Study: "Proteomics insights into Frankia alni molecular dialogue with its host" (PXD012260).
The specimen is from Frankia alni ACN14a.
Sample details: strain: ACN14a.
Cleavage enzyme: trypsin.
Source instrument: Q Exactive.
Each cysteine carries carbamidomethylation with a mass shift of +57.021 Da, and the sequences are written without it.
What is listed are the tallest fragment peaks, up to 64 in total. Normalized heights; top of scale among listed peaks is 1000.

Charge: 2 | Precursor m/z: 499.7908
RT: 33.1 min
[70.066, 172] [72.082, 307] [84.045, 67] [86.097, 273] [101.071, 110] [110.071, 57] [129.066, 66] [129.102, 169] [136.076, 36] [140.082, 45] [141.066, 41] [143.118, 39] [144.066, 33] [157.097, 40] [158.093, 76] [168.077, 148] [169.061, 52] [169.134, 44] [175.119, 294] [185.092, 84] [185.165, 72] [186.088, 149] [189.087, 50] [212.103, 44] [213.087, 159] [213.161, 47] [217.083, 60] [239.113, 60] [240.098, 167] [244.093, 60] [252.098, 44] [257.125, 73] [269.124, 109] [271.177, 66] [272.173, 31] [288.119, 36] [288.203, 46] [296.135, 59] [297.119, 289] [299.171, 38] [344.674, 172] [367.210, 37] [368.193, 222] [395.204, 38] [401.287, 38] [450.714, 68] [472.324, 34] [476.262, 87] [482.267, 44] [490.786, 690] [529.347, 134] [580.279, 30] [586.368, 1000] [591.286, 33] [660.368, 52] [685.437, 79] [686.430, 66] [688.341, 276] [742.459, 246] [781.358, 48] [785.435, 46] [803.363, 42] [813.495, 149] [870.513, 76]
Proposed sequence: QGAGVGGALLR
ID confidence: 99%
Other candidates: none found
Chemical formula: C42H75N15O13
Bonds covered: 10 of 10
Observed mass: 997.567 Da
Assigned peaks: 72.082 [imm. V], 84.045 [imm. Q-NH3], 86.097 [imm. L/I], 101.071 [a1], 129.066 [GA internal], 129.102 [GV-CO internal], 157.097 [GV internal], 158.093 [a2], 168.077 [b2-H2O], 169.061 [b2-NH3], 175.119 [y1], 186.088 [b2], 239.113 [b3-H2O], 240.098 [b3-NH3], 257.125 [b3], 271.177 [y2-NH3], 288.203 [y2], 296.135 [b4-H2O], 297.119 [b4-NH3], 299.171 [GGAL internal], 395.204 [b5-H2O], 401.287 [y3], 472.324 [y4], 490.786 [p-H2O(2+)], 529.347 [y5], 580.279 [b8-H2O], 586.368 [y6], 685.437 [y7], 742.459 [y8], 813.495 [y9], 870.513 [y10]